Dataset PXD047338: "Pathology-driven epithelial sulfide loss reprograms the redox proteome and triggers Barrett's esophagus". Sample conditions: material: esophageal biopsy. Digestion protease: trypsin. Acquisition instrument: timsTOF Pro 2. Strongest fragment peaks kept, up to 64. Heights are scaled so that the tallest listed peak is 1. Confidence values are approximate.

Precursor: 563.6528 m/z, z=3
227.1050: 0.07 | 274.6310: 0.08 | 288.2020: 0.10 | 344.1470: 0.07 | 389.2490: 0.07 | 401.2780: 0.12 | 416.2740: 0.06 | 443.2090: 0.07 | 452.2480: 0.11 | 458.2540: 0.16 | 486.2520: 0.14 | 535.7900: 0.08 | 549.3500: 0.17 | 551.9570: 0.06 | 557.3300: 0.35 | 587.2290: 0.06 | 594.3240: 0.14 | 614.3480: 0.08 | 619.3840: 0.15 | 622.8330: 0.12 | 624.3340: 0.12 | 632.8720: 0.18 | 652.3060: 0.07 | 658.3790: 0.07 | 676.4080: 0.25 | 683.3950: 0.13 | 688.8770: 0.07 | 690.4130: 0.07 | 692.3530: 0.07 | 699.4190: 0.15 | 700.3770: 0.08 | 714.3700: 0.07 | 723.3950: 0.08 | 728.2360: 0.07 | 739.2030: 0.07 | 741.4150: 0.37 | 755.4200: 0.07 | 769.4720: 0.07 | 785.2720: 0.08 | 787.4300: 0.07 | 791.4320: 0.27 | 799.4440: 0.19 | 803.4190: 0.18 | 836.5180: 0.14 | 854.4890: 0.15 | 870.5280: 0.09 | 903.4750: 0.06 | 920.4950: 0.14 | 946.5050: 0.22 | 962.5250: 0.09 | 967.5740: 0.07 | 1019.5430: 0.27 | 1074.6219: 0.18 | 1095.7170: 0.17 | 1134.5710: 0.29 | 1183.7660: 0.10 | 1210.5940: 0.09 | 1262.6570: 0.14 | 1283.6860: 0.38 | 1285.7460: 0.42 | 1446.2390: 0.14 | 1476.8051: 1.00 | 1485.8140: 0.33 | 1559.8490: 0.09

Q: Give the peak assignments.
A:
288.20	y2+ +LR
401.28	y3+ +L
619.38	y5+ +AF
676.41	y6+ +G
791.43	y7+ +D
920.50	y8+ +E
1019.54	y9+ +V
1134.57	y10+ +D
1262.66	y11+ +K
1476.81	y13+ +TL
769.47	b7+
535.79	b10++ +EDG
903.48	y8-NH3+
622.83	y11-H2O++
458.25	int(TLKD)

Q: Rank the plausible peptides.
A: LVTLKDVEDGAFLLR
Match probability: 0.99
Alternatives: none in contention
Looks chimeric with: EALKEAVILPIKFPHLFTGK (4+, m/z 563.58): y4+ 452.25, y7+ 799.44, b8+ 854.49, y8+ 946.51, b9+ 967.57